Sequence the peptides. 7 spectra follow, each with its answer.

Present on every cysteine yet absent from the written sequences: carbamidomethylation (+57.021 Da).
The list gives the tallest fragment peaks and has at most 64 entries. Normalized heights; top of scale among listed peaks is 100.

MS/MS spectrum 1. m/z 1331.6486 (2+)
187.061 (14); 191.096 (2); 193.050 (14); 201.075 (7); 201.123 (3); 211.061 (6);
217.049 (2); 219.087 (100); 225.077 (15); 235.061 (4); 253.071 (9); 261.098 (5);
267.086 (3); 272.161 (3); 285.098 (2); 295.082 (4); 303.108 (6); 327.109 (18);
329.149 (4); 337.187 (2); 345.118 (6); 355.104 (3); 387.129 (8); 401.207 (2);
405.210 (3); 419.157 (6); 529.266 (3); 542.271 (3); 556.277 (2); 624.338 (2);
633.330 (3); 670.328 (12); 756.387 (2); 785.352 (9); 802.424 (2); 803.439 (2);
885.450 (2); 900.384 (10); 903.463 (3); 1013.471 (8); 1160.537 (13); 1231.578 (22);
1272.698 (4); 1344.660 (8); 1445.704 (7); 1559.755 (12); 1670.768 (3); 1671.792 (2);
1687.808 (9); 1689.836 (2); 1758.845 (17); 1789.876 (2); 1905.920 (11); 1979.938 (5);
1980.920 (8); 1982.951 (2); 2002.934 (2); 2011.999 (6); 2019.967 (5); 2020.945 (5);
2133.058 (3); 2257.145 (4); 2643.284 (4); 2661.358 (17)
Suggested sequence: TVAEQLNFAQNTIAFIDDQHTER selected as M+1 (confidence 99%)
Molecular formula: C115H177N33O40
Source protein: Methoxymalonate biosynthesis protein (SRIMR7_12715, A0ABY3YZ74)
Neutral mass: 2661.283 Da (M+1 peak)
Order taken from the database: T1-V2, T21-R23
Annotated peaks:
187.061 (14) ?; 191.096 (2) ?; 193.050 (14) ?; 201.075 (7) ?; 201.123 (3) b(2); 211.061 (6) ?;
217.049 (2) ?; 219.087 (100) ?; 225.077 (15) ?; 235.061 (4) ?; 253.071 (9) ?; 261.098 (5) ?;
267.086 (3) ?; 272.161 (3) b(3); 285.098 (2) ?; 295.082 (4) ?; 303.108 (6) ?; 327.109 (18) ?;
329.149 (4) int(AEQ); 337.187 (2) ?; 345.118 (6) ?; 355.104 (3) ?; 387.129 (8) ?; 401.207 (2) b(4);
405.210 (3) y(3); 419.157 (6) ?; 529.266 (3) b(5); 542.271 (3) y(4); 556.277 (2) ?; 624.338 (2) b(6)-H2O;
633.330 (3) ?; 670.328 (12) y(5); 756.387 (2) b(7); 785.352 (9) y(6); 802.424 (2) ?; 803.439 (2) ?;
885.450 (2) b(8)-H2O; 900.384 (10) y(7); 903.463 (3) b(8); 1013.471 (8) y(8); 1160.537 (13) y(9); 1231.578 (22) y(10);
1272.698 (4) ?; 1344.660 (8) y(11); 1445.704 (7) y(12); 1559.755 (12) y(13); 1670.768 (3) y(14)-NH3; 1671.792 (2) ?;
1687.808 (9) y(14); 1689.836 (2) ?; 1758.845 (17) y(15); 1789.876 (2) ?; 1905.920 (11) y(16); 1979.938 (5) ?;
1980.920 (8) ?; 1982.951 (2) ?; 2002.934 (2) y(17)-NH3; 2011.999 (6) ?; 2019.967 (5) y(17); 2020.945 (5) ?;
2133.058 (3) y(18); 2257.145 (4) ?; 2643.284 (4) ?; 2661.358 (17) ?

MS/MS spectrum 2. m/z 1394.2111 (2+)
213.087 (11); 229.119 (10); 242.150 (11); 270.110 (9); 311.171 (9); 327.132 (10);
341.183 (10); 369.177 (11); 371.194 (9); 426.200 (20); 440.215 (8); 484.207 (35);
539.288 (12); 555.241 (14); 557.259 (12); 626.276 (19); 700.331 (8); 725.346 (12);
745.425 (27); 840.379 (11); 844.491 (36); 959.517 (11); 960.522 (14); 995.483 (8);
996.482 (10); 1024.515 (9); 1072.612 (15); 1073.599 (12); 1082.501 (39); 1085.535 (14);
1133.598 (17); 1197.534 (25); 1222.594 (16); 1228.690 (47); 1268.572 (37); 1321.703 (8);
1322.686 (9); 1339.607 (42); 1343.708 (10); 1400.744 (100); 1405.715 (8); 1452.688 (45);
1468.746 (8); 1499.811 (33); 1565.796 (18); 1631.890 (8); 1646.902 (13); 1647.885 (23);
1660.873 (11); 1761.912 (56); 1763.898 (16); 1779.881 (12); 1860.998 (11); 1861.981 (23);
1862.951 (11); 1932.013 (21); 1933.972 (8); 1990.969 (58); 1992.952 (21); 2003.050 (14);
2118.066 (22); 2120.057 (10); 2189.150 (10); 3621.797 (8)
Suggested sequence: EVAPDGVDAAVDFVGN[+0.9840]GVIDVSQELLR selected as M+2 (confidence 90%)
Molecular formula: C121H193N31O44
Source protein: Zinc-type alcohol dehydrogenase-like protein (SRIMR7_07040, A0ABY3YWW4)
Neutral mass: 2786.408 Da (M+2 peak)
Order taken from the database: E1-V2, A3-V7, G17-V18, S22-R27
Annotated peaks:
213.087 (11) ?; 229.119 (10) b(2); 242.150 (11) int(AAV); 270.110 (9) int(PDG); 311.171 (9) ?; 327.132 (10) ?;
341.183 (10) ?; 369.177 (11) int(PDGV); 371.194 (9) int(QEL); 426.200 (20) ?; 440.215 (8) ?; 484.207 (35) int(PDGVD);
539.288 (12) ?; 555.241 (14) int(PDGVDA); 557.259 (12) ?; 626.276 (19) ?; 700.331 (8) ?; 725.346 (12) ?;
745.425 (27) y(6); 840.379 (11) ?; 844.491 (36) y(7); 959.517 (11) y(8); 960.522 (14) y(8) iso1; 995.483 (8) ?;
996.482 (10) ?; 1024.515 (9) b(11); 1072.612 (15) y(9); 1073.599 (12) ?; 1082.501 (39) ?; 1085.535 (14) ?;
1133.598 (17) ?; 1197.534 (25) ?; 1222.594 (16) ?; 1228.690 (47) y(11); 1268.572 (37) b(13)-H2O; 1321.703 (8) ?;
1322.686 (9) ?; 1339.607 (42) ?; 1343.708 (10) y(12); 1400.744 (100) y(13); 1405.715 (8) ?; 1452.688 (45) ?;
1468.746 (8) ?; 1499.811 (33) y(14); 1565.796 (18) ?; 1631.890 (8) ?; 1646.902 (13) y(15); 1647.885 (23) ?;
1660.873 (11) ?; 1761.912 (56) y(16); 1763.898 (16) ?; 1779.881 (12) ?; 1860.998 (11) y(17); 1861.981 (23) ?;
1862.951 (11) ?; 1932.013 (21) y(18); 1933.972 (8) ?; 1990.969 (58) ?; 1992.952 (21) ?; 2003.050 (14) y(19);
2118.066 (22) y(20); 2120.057 (10) ?; 2189.150 (10) ?; 3621.797 (8) ?

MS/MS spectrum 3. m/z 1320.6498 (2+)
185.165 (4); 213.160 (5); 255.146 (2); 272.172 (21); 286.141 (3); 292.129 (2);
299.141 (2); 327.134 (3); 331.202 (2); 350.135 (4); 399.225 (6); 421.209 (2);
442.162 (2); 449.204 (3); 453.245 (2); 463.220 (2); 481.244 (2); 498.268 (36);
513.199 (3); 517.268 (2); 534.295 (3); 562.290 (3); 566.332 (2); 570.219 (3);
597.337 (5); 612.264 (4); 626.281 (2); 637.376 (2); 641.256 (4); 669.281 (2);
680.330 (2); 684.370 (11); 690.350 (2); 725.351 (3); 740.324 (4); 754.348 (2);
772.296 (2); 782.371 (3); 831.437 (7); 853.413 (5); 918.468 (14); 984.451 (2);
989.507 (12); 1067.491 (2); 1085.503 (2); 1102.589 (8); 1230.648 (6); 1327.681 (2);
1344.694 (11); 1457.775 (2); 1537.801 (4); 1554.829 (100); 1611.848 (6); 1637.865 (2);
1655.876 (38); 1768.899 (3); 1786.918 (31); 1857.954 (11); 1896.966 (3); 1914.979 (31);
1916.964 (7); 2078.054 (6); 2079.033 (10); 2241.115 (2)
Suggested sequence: IVADYYGAMTPINQLASFSVPEPR selected as M+1 (confidence 90%)
Molecular formula: C120H183N29O36S
Source protein: Ribosome-recycling factor (frr, A0ABY3YX93)
Neutral mass: 2639.285 Da (M+1 peak)
Order taken from the database: I1-V2, A3-D4, P21-E22, P23-R24
Annotated peaks:
185.165 (4) a(2); 213.160 (5) b(2); 255.146 (2) y(2)-NH3; 272.172 (21) y(2); 286.141 (3) int(VAD); 292.129 (2) int(YGA);
299.141 (2) int(YY-CO); 327.134 (3) int(YY); 331.202 (2) ?; 350.135 (4) int(ADY); 399.225 (6) b(4); 421.209 (2) int(SFSV);
442.162 (2) int(DYY); 449.204 (3) int(VADY); 453.245 (2) int(PINQ); 463.220 (2) ?; 481.244 (2) y(4)-NH3; 498.268 (36) y(4);
513.199 (3) int(ADYY); 517.268 (2) ?; 534.295 (3) a(5); 562.290 (3) b(5); 566.332 (2) int(PINQL); 570.219 (3) ?;
597.337 (5) y(5); 612.264 (4) ?; 626.281 (2) ?; 637.376 (2) ?; 641.256 (4) ?; 669.281 (2) ?;
680.330 (2) ?; 684.370 (11) y(6); 690.350 (2) ?; 725.351 (3) b(6); 740.324 (4) ?; 754.348 (2) ?;
772.296 (2) ?; 782.371 (3) b(7); 831.437 (7) y(7); 853.413 (5) b(8); 918.468 (14) y(8); 984.451 (2) b(9);
989.507 (12) y(9); 1067.491 (2) b(10)-H2O; 1085.503 (2) b(10); 1102.589 (8) y(10); 1230.648 (6) y(11); 1327.681 (2) ?;
1344.694 (11) y(12); 1457.775 (2) y(13); 1537.801 (4) y(14)-NH3; 1554.829 (100) y(14); 1611.848 (6) ?; 1637.865 (2) y(15)-H2O;
1655.876 (38) y(15); 1768.899 (3) y(16)-H2O; 1786.918 (31) y(16); 1857.954 (11) y(17); 1896.966 (3) y(18)-H2O; 1914.979 (31) y(18);
1916.964 (7) ?; 2078.054 (6) y(19); 2079.033 (10) ?; 2241.115 (2) y(20)

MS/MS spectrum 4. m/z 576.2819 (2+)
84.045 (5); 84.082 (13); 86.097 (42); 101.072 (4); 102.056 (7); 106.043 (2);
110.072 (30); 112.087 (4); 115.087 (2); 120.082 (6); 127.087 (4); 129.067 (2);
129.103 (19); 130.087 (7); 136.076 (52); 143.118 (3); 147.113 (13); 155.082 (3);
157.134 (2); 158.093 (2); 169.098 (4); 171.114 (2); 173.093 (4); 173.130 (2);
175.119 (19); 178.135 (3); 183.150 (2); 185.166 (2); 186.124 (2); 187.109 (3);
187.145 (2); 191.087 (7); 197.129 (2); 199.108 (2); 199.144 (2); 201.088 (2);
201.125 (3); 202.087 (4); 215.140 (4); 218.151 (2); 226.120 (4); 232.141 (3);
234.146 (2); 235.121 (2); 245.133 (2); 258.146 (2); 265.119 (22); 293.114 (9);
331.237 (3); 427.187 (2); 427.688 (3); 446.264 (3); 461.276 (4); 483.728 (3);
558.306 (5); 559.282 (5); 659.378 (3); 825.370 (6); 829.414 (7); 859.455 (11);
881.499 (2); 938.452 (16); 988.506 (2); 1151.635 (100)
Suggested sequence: YEAENVDLAK (confidence 95%)
Molecular formula: C50H78N12O19
Source protein: Sulfurtransferase (SRIMR7_16605, A0ABY3Z0J4)
Neutral mass: 1150.549 Da
Order taken from the database: A3-E4, N5-V6
Annotated peaks:
84.045 (5) immonium E-H2O; 84.082 (13) immonium K-NH3; 86.097 (42) immonium L/I; 101.072 (4) ?; 102.056 (7) immonium E; 106.043 (2) ?;
110.072 (30) ?; 112.087 (4) ?; 115.087 (2) ?; 120.082 (6) ?; 127.087 (4) ?; 129.067 (2) ?;
129.103 (19) y(1)-H2O; 130.087 (7) y(1)-NH3; 136.076 (52) immonium Y; 143.118 (3) ?; 147.113 (13) y(1); 155.082 (3) ?;
157.134 (2) ?; 158.093 (2) ?; 169.098 (4) ?; 171.114 (2) ?; 173.093 (4) ?; 173.130 (2) ?;
175.119 (19) ?; 178.135 (3) ?; 183.150 (2) ?; 185.166 (2) ?; 186.124 (2) ?; 187.109 (3) ?;
187.145 (2) ?; 191.087 (7) ?; 197.129 (2) ?; 199.108 (2) ?; 199.144 (2) ?; 201.088 (2) ?;
201.125 (3) y(2)-NH3; 202.087 (4) ?; 215.140 (4) ?; 218.151 (2) y(2); 226.120 (4) ?; 232.141 (3) ?;
234.146 (2) ?; 235.121 (2) ?; 245.133 (2) ?; 258.146 (2) ?; 265.119 (22) a(2); 293.114 (9) b(2);
331.237 (3) y(3); 427.187 (2) ?; 427.688 (3) ?; 446.264 (3) y(4); 461.276 (4) ?; 483.728 (3) ?;
558.306 (5) ?; 559.282 (5) ?; 659.378 (3) y(6); 825.370 (6) ?; 829.414 (7) ?; 859.455 (11) y(8);
881.499 (2) ?; 938.452 (16) ?; 988.506 (2) y(9); 1151.635 (100) ?

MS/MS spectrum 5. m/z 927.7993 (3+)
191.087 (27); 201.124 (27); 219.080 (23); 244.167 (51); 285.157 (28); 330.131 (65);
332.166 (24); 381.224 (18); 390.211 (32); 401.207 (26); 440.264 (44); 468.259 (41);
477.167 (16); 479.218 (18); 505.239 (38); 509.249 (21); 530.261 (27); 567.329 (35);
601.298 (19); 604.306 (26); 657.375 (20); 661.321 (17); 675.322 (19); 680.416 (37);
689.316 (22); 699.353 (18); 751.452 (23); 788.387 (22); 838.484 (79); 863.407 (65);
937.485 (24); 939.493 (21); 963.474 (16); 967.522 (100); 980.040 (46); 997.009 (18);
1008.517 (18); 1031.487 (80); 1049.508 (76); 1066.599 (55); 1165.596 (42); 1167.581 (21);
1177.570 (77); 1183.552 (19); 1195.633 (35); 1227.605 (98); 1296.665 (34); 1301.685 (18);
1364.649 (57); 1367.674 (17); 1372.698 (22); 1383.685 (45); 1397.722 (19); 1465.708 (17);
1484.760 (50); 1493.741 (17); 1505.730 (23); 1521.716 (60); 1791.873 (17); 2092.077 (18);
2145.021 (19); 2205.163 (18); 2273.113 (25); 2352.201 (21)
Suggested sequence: VDDVM[+15.9949]LVSGHNISTTEVESALVSHPK selected as M+1 (confidence 99%)
Molecular formula: C118H194N32O43S
Source protein: Acetyl-coenzyme A synthetase (acsA2, A0ABY3Z215)
Neutral mass: 2780.376 Da (M+1 peak)
Order taken from the database: V1-D3, S8-N11, P25-K26
Annotated peaks:
191.087 (27) ?; 201.124 (27) ?; 219.080 (23) ?; 244.167 (51) y(2); 285.157 (28) ?; 330.131 (65) b(3);
332.166 (24) ?; 381.224 (18) y(3); 390.211 (32) ?; 401.207 (26) int(ESAL); 440.264 (44) ?; 468.259 (41) y(4);
477.167 (16) int(DDVM[+15.9949]); 479.218 (18) ?; 505.239 (38) ?; 509.249 (21) ?; 530.261 (27) ?; 567.329 (35) y(5);
601.298 (19) ?; 604.306 (26) ?; 657.375 (20) ?; 661.321 (17) a(6); 675.322 (19) ?; 680.416 (37) y(6);
689.316 (22) b(6); 699.353 (18) ?; 751.452 (23) y(7); 788.387 (22) b(7); 838.484 (79) y(8); 863.407 (65) ?;
937.485 (24) ?; 939.493 (21) ?; 963.474 (16) ?; 967.522 (100) y(9); 980.040 (46) ?; 997.009 (18) y(19) 2+;
1008.517 (18) ?; 1031.487 (80) ?; 1049.508 (76) ?; 1066.599 (55) y(10); 1165.596 (42) ?; 1167.581 (21) y(22)-H2O 2+;
1177.570 (77) ?; 1183.552 (19) b(11); 1195.633 (35) y(11); 1227.605 (98) ?; 1296.665 (34) y(12); 1301.685 (18) ?;
1364.649 (57) ?; 1367.674 (17) ?; 1372.698 (22) ?; 1383.685 (45) ?; 1397.722 (19) y(13); 1465.708 (17) ?;
1484.760 (50) y(14); 1493.741 (17) ?; 1505.730 (23) ?; 1521.716 (60) ?; 1791.873 (17) ?; 2092.077 (18) y(20);
2145.021 (19) ?; 2205.163 (18) y(21); 2273.113 (25) ?; 2352.201 (21) y(22)

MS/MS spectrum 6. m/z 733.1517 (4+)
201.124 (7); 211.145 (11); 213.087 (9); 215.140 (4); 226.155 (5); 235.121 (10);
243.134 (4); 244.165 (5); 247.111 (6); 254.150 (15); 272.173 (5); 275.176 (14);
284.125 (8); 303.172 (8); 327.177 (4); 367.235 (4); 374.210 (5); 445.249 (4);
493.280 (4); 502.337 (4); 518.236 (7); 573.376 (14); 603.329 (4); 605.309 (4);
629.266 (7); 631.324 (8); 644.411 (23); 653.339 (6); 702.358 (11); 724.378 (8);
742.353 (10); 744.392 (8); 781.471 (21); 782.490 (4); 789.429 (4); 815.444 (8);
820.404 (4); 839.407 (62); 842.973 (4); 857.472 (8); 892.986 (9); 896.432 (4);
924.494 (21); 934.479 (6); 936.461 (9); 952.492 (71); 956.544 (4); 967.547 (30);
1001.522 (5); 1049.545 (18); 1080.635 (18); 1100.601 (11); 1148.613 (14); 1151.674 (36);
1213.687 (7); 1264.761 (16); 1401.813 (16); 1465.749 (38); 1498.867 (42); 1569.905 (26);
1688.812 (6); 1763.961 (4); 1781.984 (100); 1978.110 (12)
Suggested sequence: PLYAAHADLPVPDAPHLALWHAATLLR (confidence 99%)
Molecular formula: C138H209N37O34
Source protein: SalK (SRIMR7_05920, A0ABY3YUM4)
Neutral mass: 2928.578 Da
Order taken from the database: P1-L2, A5-H6, T24-R27
Annotated peaks:
201.124 (7) ?; 211.145 (11) b(2); 213.087 (9) int(PD); 215.140 (4) int(TL); 226.155 (5) ?; 235.121 (10) int(PH);
243.134 (4) ?; 244.165 (5) ?; 247.111 (6) ?; 254.150 (15) ?; 272.173 (5) ?; 275.176 (14) ?;
284.125 (8) int(PDA); 303.172 (8) ?; 327.177 (4) b(6) 2+; 367.235 (4) ?; 374.210 (5) b(3); 445.249 (4) b(4);
493.280 (4) ?; 502.337 (4) y(4); 518.236 (7) int(PDAPH); 573.376 (14) y(5); 603.329 (4) ?; 605.309 (4) ?;
629.266 (7) ?; 631.324 (8) int(PDAPHL); 644.411 (23) y(6); 653.339 (6) b(6); 702.358 (11) ?; 724.378 (8) b(7);
742.353 (10) ?; 744.392 (8) ?; 781.471 (21) y(7); 782.490 (4) ?; 789.429 (4) ?; 815.444 (8) ?;
820.404 (4) ?; 839.407 (62) b(8); 842.973 (4) y(15) 2+; 857.472 (8) ?; 892.986 (9) ?; 896.432 (4) ?;
924.494 (21) a(9); 934.479 (6) b(9)-H2O; 936.461 (9) ?; 952.492 (71) b(9); 956.544 (4) ?; 967.547 (30) y(8);
1001.522 (5) ?; 1049.545 (18) b(10); 1080.635 (18) y(9); 1100.601 (11) ?; 1148.613 (14) b(11); 1151.674 (36) y(10);
1213.687 (7) ?; 1264.761 (16) y(11); 1401.813 (16) y(12); 1465.749 (38) ?; 1498.867 (42) y(13); 1569.905 (26) y(14);
1688.812 (6) ?; 1763.961 (4) y(16)-H2O; 1781.984 (100) y(16); 1978.110 (12) y(18)

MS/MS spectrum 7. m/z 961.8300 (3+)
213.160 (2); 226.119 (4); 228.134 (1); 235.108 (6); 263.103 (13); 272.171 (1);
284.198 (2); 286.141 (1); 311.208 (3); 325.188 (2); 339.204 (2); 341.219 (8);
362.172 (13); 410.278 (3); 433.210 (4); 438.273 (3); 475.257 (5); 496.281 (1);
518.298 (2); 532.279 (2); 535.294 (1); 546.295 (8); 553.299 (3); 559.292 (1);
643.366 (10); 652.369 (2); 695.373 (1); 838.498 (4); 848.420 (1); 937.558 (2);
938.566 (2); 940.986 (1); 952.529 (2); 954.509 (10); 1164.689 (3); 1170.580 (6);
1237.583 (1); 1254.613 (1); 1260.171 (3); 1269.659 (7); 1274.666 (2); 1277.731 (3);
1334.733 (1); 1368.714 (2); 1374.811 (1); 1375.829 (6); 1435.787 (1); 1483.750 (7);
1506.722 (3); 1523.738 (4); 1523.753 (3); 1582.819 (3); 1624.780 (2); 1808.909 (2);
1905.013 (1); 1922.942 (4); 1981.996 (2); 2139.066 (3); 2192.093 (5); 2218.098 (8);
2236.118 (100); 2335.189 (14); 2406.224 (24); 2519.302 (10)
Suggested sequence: DFVIAVPSATALATPATPGMPNDSGARPR selected as M+3 (confidence 90%)
Molecular formula: C125H202N36O40S
Source protein: Transposase IS701-like DDE domain-containing protein (SRIMR7_23795, A0ABY3Z9Q9)
Neutral mass: 2882.468 Da (M+3 peak)
Order taken from the database: D1-F2, S8-A11, P15-T17, P18-D23, S24-R27, P28-R29
Annotated peaks:
213.160 (2) int(VI); 226.119 (4) ?; 228.134 (1) ?; 235.108 (6) a(2); 263.103 (13) b(2); 272.171 (1) y(2);
284.198 (2) int(VIA); 286.141 (1) ?; 311.208 (3) ?; 325.188 (2) ?; 339.204 (2) ?; 341.219 (8) ?;
362.172 (13) b(3); 410.278 (3) ?; 433.210 (4) ?; 438.273 (3) ?; 475.257 (5) b(4); 496.281 (1) ?;
518.298 (2) a(5); 532.279 (2) ?; 535.294 (1) ?; 546.295 (8) b(5); 553.299 (3) ?; 559.292 (1) ?;
643.366 (10) y(6); 652.369 (2) ?; 695.373 (1) ?; 838.498 (4) ?; 848.420 (1) y(17) 2+; 937.558 (2) ?;
938.566 (2) ?; 940.986 (1) ?; 952.529 (2) ?; 954.509 (10) ?; 1164.689 (3) ?; 1170.580 (6) ?;
1237.583 (1) y(12)-NH3; 1254.613 (1) y(12); 1260.171 (3) y(26) 2+; 1269.659 (7) ?; 1274.666 (2) ?; 1277.731 (3) ?;
1334.733 (1) ?; 1368.714 (2) ?; 1374.811 (1) ?; 1375.829 (6) ?; 1435.787 (1) ?; 1483.750 (7) ?;
1506.722 (3) y(15)-NH3; 1523.738 (4) y(15); 1523.753 (3) ?; 1582.819 (3) ?; 1624.780 (2) y(16); 1808.909 (2) y(18);
1905.013 (1) ?; 1922.942 (4) ?; 1981.996 (2) ?; 2139.066 (3) y(22); 2192.093 (5) ?; 2218.098 (8) y(23)-H2O;
2236.118 (100) y(23); 2335.189 (14) y(24); 2406.224 (24) y(25); 2519.302 (10) y(26)

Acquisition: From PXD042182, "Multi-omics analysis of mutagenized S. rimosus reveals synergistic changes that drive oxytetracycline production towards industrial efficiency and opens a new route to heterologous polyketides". Species of origin: Streptomyces rimosus subsp. rimosus. The proteins were cleaved with trypsin. The spectra were recorded on Q Exactive HF. The peak lists were processed by MaxQuant, which moves fragments of known charge to their 1+ m/z.